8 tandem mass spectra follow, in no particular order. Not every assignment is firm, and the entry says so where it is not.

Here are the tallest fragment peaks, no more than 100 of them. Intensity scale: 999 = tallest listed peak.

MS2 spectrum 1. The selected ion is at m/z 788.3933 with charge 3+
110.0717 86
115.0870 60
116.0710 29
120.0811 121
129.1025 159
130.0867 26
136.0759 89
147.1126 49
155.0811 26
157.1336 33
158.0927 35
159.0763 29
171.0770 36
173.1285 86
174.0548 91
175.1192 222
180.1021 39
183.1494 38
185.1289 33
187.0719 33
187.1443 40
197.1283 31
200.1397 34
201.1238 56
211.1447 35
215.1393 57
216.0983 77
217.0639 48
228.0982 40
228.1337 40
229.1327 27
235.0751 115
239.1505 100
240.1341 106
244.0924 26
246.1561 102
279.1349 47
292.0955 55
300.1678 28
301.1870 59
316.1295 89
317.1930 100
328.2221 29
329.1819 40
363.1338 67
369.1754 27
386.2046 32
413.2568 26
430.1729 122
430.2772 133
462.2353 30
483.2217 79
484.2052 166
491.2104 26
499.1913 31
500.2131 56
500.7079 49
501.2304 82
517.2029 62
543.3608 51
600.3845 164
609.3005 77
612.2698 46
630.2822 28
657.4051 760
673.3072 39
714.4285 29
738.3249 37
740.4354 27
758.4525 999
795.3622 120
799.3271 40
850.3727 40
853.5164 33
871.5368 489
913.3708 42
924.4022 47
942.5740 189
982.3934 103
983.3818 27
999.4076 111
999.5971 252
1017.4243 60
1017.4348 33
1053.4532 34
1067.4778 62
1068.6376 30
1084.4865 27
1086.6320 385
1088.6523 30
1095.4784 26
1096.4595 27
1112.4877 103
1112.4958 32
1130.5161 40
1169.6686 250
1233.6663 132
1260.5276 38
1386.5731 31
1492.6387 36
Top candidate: QKEDPW[+31.9898]NSIM[+15.9949]SGALTGGILAAR - 0.80; alternatively something unlisted - 0.20
Assignments: 120.0811 b_2-H2O++; 157.1336 AL-CO internal; 158.0927 y_1-NH3+; 159.0763 TG internal; 173.1285 SI-CO internal; 175.1192 y_1+; 185.1289 AL internal; 187.1443 LT-CO internal; 197.1283 LT-H2O internal; 201.1238 SI internal; 215.1393 LT internal; 216.0983 SGA internal; 217.0639 M[+15.9949]S-H2O internal; 228.1337 GGI internal; 229.1327 y_2-NH3+; 235.0751 M[+15.9949]S internal; 239.1505 b_2-H2O+; 240.1341 b_2-NH3+; 246.1561 y_2+; 292.0955 M[+15.9949]SG internal; 300.1678 y_3-NH3+; 316.1295 PW[+31.9898] internal; 317.1930 y_3+; 329.1819 SGAL internal; 363.1338 M[+15.9949]SGA internal; 369.1754 b_3-NH3+; 386.2046 b_3+; 430.1729 PW[+31.9898]N internal; 430.2772 y_4+; 483.2217 b_4-H2O+; 484.2052 b_4-NH3+; 500.2131 b_8-H2O++; 500.7079 b_8-NH3++; 501.2304 b_4+; 517.2029 PW[+31.9898]NS internal; 543.3608 y_5+; 600.3845 y_6+; 657.4051 y_7+; 740.4354 y_8-H2O+; 758.4525 y_8+; 799.3271 b_6-NH3+; 871.5368 y_9+; 913.3708 b_7-NH3+; 942.5740 y_10+; 999.5971 y_11+; 1017.4243 b_8+; 1086.6320 y_12+; 1112.4958 b_9-H2O+; 1130.5161 b_9+; 1169.6686 y_13-CH4SO+; 1233.6663 y_13+; 1260.5276 b_10-NH3+; 1492.6387 b_13+

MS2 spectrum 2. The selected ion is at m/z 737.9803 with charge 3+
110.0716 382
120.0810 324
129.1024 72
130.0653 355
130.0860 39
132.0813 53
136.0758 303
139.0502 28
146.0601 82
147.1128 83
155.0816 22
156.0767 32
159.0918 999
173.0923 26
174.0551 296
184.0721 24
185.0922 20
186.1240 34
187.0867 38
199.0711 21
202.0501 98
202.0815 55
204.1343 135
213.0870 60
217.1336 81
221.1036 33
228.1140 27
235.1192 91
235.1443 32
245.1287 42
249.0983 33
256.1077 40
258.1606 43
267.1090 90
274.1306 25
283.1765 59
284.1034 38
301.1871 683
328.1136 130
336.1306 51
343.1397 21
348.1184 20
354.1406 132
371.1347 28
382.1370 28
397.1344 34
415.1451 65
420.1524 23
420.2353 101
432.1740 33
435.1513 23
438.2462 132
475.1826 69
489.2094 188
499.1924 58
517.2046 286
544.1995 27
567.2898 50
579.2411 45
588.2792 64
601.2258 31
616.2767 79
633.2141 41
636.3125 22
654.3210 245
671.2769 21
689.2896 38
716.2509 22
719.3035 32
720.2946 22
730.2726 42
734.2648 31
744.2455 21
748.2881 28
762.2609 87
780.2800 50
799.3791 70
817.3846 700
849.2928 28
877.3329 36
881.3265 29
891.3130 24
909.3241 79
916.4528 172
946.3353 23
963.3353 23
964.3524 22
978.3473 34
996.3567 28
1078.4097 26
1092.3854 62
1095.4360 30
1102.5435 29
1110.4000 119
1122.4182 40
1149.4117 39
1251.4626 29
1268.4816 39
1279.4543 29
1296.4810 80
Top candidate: FPDDSW[+31.9898]ESNWVYSEHPGK - 0.85; alternatively something unlisted - 0.15
Assignments: 110.0716 imm. H; 120.0810 imm. F; 129.1024 y_1-H2O+; 130.0860 y_1-NH3+; 136.0758 imm. Y; 147.1128 y_1+; 155.0816 PG internal; 159.0918 imm. W; 184.0721 SN-H2O internal; 185.0922 PD-CO internal; 186.1240 y_2-H2O+; 202.0815 SN internal; 204.1343 y_2+; 213.0870 PD internal; 217.1336 a_2+; 235.1192 HP internal; 245.1287 b_2+; 249.0983 EH-H2O internal; 267.1090 EH internal; 283.1765 y_3-H2O+; 301.1871 y_3+; 328.1136 PDD internal; 336.1306 SEH-H2O internal; 348.1184 W[+31.9898]E internal; 354.1406 SEH internal; 415.1451 PDDS internal; 420.2353 y_4-H2O+; 435.1513 SW[+31.9898]E internal; 438.2462 y_4+; 475.1826 b_4+; 517.2046 ESNW internal; 544.1995 b_5-H2O+; 567.2898 y_5+; 633.2141 PDDSW[+31.9898] internal; 636.3125 y_6-H2O+; 654.3210 y_6+; 762.2609 PDDSW[+31.9898]E internal; 780.2800 b_6+; 799.3791 y_7-H2O+; 817.3846 y_7+; 881.3265 a_7+; 891.3130 b_7-H2O+; 909.3241 b_7+; 916.4528 y_8+; 978.3473 b_8-H2O+; 996.3567 b_8+; 1092.3854 b_9-H2O+; 1110.4000 b_9+; 1268.4816 a_10+; 1279.4543 b_10-NH3+; 1296.4810 b_10+

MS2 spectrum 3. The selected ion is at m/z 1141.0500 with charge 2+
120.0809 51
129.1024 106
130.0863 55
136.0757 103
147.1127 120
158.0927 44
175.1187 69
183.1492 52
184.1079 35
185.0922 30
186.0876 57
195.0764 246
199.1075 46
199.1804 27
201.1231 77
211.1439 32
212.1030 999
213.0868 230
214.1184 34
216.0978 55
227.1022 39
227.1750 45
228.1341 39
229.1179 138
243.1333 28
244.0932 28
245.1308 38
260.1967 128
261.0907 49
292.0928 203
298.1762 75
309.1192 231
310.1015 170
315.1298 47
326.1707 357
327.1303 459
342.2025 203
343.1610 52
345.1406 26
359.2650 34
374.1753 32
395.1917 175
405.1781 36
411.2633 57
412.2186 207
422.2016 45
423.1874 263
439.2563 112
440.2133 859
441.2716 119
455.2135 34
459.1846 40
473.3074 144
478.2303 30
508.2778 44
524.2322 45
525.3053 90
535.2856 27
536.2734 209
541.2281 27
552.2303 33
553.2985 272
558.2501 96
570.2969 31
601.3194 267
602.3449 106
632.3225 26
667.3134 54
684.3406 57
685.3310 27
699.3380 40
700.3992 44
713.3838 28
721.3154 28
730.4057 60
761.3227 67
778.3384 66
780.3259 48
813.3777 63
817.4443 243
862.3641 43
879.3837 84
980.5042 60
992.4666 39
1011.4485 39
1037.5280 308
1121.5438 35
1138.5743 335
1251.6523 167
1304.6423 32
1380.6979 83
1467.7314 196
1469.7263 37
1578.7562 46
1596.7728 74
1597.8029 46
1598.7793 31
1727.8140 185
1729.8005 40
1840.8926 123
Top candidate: NPDIIMESEITGYSQENVIK at M+1 - 0.90
Assignments: 129.1024 y_1-H2O+; 130.0863 y_1-NH3+; 136.0757 imm. Y; 147.1127 y_1+; 184.1079 a_2+; 185.0922 PD-CO internal; 195.0764 b_2-NH3+; 199.1804 II-CO internal; 201.1231 DI-CO internal; 212.1030 b_2+; 213.0868 PD internal; 214.1184 NV internal; 216.0978 SQ internal; 227.1750 II internal; 229.1179 DI internal; 243.1333 EI internal; 244.0932 EN internal; 245.1308 IM internal; 260.1967 y_2+; 261.0907 ME internal; 309.1192 b_3-H2O+; 310.1015 b_3-NH3+; 326.1707 PDI internal; 327.1303 b_3+; 342.2025 DII internal; 343.1610 ENV internal; 345.1406 SQE internal; 359.2650 y_3+; 374.1753 IME internal; 412.2186 a_4+; 422.2016 b_4-H2O+; 423.1874 b_4-NH3+; 439.2563 PDII internal; 440.2133 b_4+; 459.1846 SQEN internal; 473.3074 y_4+; 525.3053 a_5+; 535.2856 b_5-H2O+; 536.2734 b_5-NH3+; 553.2985 b_5+; 570.2969 PDIIM internal; 602.3449 y_5+; 667.3134 b_6-NH3+; 684.3406 b_6+; 699.3380 PDIIME internal; 713.3838 y_6-NH3+; 730.4057 y_6+; 813.3777 b_7+; 817.4443 y_7+; 980.5042 y_8+; 1011.4485 b_9-H2O+; 1037.5280 y_9+; 1121.5438 y_10-NH3+; 1138.5743 y_10+; 1251.6523 y_11+; 1380.6979 y_12+; 1467.7314 y_13+; 1578.7562 y_14-H2O+; 1596.7728 y_14+; 1727.8140 y_15+; 1840.8926 y_16+

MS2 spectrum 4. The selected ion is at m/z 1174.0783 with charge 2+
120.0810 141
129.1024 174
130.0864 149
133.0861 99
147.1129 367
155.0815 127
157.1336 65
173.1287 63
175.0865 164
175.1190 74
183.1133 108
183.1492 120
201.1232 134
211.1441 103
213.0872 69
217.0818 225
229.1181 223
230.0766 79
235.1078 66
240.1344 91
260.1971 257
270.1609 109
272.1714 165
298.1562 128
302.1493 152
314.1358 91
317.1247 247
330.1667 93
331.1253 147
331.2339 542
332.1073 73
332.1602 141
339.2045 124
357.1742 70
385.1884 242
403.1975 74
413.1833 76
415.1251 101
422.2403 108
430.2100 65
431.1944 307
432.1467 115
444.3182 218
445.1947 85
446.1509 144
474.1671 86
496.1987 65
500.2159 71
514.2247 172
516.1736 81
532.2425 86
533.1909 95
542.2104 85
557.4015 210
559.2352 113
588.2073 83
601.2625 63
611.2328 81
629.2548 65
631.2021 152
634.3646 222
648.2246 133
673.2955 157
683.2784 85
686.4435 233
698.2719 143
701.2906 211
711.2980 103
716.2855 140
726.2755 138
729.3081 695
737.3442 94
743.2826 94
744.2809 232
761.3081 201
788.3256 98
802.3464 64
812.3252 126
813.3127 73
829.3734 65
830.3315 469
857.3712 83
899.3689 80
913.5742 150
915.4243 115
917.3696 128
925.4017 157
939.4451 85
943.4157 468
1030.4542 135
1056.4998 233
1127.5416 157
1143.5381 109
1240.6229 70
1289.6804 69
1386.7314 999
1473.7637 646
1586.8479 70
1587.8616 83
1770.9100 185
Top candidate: IDTDNW[+15.9949]LSPDTC[+57.0215]GGIELIALK - 0.90
Assignments: 129.1024 y_1-H2O+; 130.0864 y_1-NH3+; 147.1129 y_1+; 201.1232 a_2+; 229.1181 b_2+; 260.1971 y_2+; 314.1358 PDT internal; 330.1667 b_3+; 331.1253 TDN internal; 331.2339 y_3+; 332.1073 DTD internal; 357.1742 GGIE internal; 385.1884 W[+15.9949]LS-H2O internal; 403.1975 W[+15.9949]LS internal; 430.2100 NW[+15.9949]L internal; 444.3182 y_4+; 445.1947 b_4+; 446.1509 DTDN internal; 474.1671 PDTC[+57.0215] internal; 542.2104 b_5-NH3+; 557.4015 y_5+; 559.2352 b_5+; 588.2073 PDTC[+57.0215]GG internal; 686.4435 y_6+; 744.2809 b_6-NH3+; 761.3081 b_6+; 857.3712 b_7-NH3+; 913.5742 y_9+; 943.4157 b_8-H2O+; 1289.6804 y_12+; 1386.7314 y_13+; 1473.7637 y_14+; 1586.8479 y_15+; 1587.8616 y_15+ 13C; 1770.9100 y_16-H2O+

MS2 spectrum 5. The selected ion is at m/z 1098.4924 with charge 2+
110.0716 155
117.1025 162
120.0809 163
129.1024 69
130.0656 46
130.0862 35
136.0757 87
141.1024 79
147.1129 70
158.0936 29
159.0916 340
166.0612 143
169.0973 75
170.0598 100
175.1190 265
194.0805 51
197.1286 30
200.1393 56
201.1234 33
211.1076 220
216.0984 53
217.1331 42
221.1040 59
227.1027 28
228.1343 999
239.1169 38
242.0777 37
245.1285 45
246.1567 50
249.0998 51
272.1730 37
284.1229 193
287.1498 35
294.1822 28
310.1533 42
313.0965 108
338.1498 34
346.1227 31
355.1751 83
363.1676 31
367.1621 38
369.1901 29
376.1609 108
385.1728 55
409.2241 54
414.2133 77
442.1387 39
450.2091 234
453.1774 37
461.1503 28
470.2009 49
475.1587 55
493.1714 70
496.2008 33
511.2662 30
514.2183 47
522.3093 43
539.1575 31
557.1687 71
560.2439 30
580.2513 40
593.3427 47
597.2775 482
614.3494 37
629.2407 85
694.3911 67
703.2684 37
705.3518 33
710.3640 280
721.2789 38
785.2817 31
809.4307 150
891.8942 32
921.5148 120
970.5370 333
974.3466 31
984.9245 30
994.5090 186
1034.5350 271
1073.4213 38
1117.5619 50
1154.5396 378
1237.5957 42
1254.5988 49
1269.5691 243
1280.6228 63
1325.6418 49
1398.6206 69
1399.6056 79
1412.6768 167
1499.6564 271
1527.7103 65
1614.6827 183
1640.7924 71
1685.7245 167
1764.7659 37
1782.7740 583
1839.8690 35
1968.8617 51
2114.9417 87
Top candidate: VQWPADTEDC[+57.0215]GQVIFGW[+31.9898]R - 0.90
Assignments: 120.0809 imm. F; 141.1024 PA-CO internal; 158.0936 y_1-NH3+; 159.0916 imm. W; 169.0973 PA internal; 175.1190 y_1+; 200.1393 a_2+; 211.1076 b_2-NH3+; 228.1343 b_2+; 284.1229 PAD internal; 346.1227 DTE internal; 355.1751 WPA internal; 376.1609 y_2-NH3+; 385.1728 PADT internal; 414.2133 b_3+; 450.2091 y_3+; 461.1503 DTED internal; 470.2009 WPAD internal; 511.2662 b_4+; 580.2513 y_4-NH3+; 597.2775 y_4+; 629.2407 PADTED internal; 710.3640 y_5+; 809.4307 y_6+; 891.8942 y_15++; 984.9245 y_16++; 994.5090 y_8+; 1154.5396 y_9+; 1269.5691 y_10+; 1398.6206 y_11+; 1499.6564 y_12+; 1614.6827 y_13+; 1685.7245 y_14+; 1764.7659 y_15-H2O+; 1782.7740 y_15+; 1968.8617 y_16+

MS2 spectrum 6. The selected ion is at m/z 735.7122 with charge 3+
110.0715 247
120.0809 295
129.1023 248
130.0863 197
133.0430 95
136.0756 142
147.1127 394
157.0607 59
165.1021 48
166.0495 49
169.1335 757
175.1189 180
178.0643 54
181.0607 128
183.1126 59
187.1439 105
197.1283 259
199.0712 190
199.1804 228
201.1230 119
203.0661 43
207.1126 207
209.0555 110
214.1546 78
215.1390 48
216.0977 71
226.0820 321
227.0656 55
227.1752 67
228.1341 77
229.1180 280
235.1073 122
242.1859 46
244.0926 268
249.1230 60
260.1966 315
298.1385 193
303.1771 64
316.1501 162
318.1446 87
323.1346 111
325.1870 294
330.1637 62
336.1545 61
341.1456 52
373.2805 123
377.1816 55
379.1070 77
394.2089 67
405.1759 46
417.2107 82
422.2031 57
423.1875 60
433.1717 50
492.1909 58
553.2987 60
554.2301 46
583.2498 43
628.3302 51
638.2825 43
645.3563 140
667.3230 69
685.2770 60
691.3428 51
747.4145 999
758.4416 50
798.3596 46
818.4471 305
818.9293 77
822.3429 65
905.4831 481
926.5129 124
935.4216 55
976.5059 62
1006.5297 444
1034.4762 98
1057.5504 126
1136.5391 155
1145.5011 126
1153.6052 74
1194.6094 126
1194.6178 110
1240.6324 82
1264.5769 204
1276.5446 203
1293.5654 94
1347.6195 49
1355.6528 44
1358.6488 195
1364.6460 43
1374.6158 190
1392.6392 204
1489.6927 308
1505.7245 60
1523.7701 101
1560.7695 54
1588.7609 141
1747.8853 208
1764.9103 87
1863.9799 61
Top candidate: ENPVQLDTLHMGHEMVIIK at M+1 - 0.99
Assignments: 110.0715 imm. H; 129.1023 y_1-H2O+; 130.0863 y_1-NH3+; 147.1127 y_1+; 187.1439 y_3++; 216.0977 a_2+; 226.0820 b_2-H2O+; 227.0656 b_2-NH3+; 242.1859 y_2-H2O+; 244.0926 b_2+; 260.1966 y_2+; 323.1346 b_3-H2O+; 325.1870 PVQ internal; 330.1637 LDT internal; 341.1456 b_3+; 373.2805 y_3+; 422.2031 b_4-H2O+; 423.1875 b_4-NH3+; 553.2987 PVQLD internal; 818.9293 y_14++; 926.5129 y_8+; 1057.5504 y_9+; 1194.6094 y_10+; 1523.7701 y_13+; 1747.8853 y_15-NH3+; 1764.9103 y_15+; 1863.9799 y_16+

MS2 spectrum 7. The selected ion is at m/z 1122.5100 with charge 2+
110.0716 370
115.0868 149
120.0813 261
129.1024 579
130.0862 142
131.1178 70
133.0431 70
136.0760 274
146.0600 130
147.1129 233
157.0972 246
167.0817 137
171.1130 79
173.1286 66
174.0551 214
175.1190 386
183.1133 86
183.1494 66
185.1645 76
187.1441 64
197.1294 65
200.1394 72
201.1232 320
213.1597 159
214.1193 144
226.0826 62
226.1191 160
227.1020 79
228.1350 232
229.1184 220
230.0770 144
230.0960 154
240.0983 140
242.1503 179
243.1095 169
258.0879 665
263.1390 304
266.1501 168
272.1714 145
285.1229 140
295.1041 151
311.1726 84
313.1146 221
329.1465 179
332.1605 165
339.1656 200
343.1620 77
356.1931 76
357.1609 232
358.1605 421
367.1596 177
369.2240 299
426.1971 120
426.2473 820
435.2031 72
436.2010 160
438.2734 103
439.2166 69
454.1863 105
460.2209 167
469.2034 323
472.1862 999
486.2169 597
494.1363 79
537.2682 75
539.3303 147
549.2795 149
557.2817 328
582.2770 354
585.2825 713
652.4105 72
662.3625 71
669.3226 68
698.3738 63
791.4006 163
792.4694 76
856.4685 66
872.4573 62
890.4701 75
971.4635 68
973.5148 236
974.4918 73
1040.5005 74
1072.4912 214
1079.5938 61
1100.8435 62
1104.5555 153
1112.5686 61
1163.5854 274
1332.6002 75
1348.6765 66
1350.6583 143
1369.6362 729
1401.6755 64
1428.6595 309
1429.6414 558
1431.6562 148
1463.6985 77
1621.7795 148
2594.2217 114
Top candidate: EVPC[+57.0215]VDLPQMYNNVFC[+57.0215]QK at M+3 - 0.20; alternatively EVPC[+57.0215]VDLPQ[+0.9840]MYNNVFC[+57.0215]QK at M+2 - 0.20; alternatively something unlisted - 0.60
A deamidated peptide is hard to tell from a heavier isotope of the unmodified one.
Assignments under the best match: 120.0813 imm. F; 129.1024 y_1-H2O+; 130.0862 y_1-NH3+; 133.0431 imm. C(cam); 136.0760 imm. Y; 147.1129 y_1+; 201.1232 a_2+; 229.1184 b_2+; 435.2031 y_3+; 582.2770 y_4+; 1072.4912 y_8+; 1332.6002 b_11+; 1428.6595 y_11+

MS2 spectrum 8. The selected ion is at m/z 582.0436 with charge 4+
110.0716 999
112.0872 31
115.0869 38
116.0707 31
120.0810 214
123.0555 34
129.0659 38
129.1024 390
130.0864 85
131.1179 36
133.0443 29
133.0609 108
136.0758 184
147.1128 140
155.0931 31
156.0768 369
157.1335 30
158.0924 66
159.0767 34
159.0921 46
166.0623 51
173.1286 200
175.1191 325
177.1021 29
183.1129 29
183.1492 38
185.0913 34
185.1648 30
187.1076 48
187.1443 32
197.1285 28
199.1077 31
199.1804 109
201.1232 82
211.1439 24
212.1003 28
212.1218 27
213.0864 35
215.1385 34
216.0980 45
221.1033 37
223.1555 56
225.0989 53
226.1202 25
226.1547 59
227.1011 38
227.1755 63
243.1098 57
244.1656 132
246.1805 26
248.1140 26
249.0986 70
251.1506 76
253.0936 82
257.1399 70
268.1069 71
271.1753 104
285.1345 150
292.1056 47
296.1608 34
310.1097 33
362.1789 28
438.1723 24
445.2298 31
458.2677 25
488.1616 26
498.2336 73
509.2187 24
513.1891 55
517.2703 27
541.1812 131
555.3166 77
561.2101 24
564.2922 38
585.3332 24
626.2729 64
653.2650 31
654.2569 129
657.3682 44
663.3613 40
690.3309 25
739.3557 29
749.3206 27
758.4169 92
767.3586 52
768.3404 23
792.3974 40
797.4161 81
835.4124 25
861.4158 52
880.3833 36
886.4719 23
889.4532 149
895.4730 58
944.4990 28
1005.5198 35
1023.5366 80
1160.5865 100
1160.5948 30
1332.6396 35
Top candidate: DC[+57.0215]QHLILIGDHQQLRPSASH - 0.99
Assignments: 110.0716 imm. H; 112.0872 imm. R-NH3; 133.0443 imm. C(cam); 156.0768 y_1+; 225.0989 y_2-H2O+; 243.1098 y_2+; 438.1723 GDHQ internal; 498.2336 y_5+; 513.1891 a_4+; 517.2703 b_9-NH3++; 541.1812 b_4+; 626.2729 a_5+; 654.2569 b_5+; 739.3557 a_6+; 767.3586 b_6+; 895.4730 y_8+; 1005.5198 y_9-H2O+; 1023.5366 y_9+; 1160.5948 y_10+; 1332.6396 y_12+

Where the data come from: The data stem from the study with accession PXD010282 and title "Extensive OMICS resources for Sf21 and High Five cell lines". Species listed for the study: Spodoptera frugiperda and Trichoplusia ni. Proteolytic enzyme: trypsin. Fragment m/z values are singly charged equivalents where a charge could be assigned, and as recorded otherwise.